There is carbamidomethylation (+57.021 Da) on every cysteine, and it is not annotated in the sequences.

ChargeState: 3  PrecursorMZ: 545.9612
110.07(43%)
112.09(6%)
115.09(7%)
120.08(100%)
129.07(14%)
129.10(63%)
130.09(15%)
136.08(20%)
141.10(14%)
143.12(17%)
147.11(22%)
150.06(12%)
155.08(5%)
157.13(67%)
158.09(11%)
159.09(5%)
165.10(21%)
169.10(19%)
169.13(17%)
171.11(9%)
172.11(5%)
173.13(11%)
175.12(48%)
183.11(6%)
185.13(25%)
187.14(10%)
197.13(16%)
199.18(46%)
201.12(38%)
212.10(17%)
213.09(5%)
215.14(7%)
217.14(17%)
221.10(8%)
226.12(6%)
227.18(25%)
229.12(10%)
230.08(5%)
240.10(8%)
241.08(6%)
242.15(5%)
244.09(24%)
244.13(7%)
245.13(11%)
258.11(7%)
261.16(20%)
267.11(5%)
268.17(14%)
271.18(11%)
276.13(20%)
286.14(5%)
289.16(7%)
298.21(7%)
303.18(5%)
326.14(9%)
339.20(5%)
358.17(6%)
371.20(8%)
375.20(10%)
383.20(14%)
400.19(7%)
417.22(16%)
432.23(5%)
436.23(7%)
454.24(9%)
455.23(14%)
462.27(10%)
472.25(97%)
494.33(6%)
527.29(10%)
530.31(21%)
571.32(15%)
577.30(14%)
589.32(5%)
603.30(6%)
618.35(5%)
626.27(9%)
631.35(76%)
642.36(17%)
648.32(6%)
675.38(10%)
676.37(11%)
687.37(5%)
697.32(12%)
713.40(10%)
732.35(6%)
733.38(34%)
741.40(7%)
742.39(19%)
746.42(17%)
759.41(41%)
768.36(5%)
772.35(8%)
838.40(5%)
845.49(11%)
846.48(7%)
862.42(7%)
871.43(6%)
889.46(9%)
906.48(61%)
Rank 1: LIAPVADNEAAVPNNK 99%
Matched intensity: 23% | Bond coverage: 10 of 15 | Protein match: L-lactate dehydrogenase (LDHB, A0A5F9DPL1) | Protein positions: 8-23 | Organism: Oryctolagus cuniculus | Precursor neutral mass: 1634.862 Da
Matched peaks:
ion	m/z
y1-H2O	129.10
y1-NH3	130.09
y1	147.11
a2	199.18
b2	227.18
y2-NH3	244.13
y2	261.16
b3	298.21
y3-NH3	358.17
y3	375.20
y4-NH3	455.23
y4	472.25
b5	494.33
y5	571.32
y6	642.36
y7	713.40
Probable second peptide in the scan: AIFQTIQNR/2 at m/z 545.80, with y1 175.12, b2 185.13, y2 289.16, y3 417.22, y4 530.31, y5 631.35, y6 759.41, y7 906.48

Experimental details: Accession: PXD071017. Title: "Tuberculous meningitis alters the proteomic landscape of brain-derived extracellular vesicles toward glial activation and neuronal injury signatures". Sample organism: Oryctolagus cuniculus. Experimental condition: material: brain-derived extracellular vesicles. Digestion: trypsin. Instrument for these spectra: Orbitrap Exploris 240.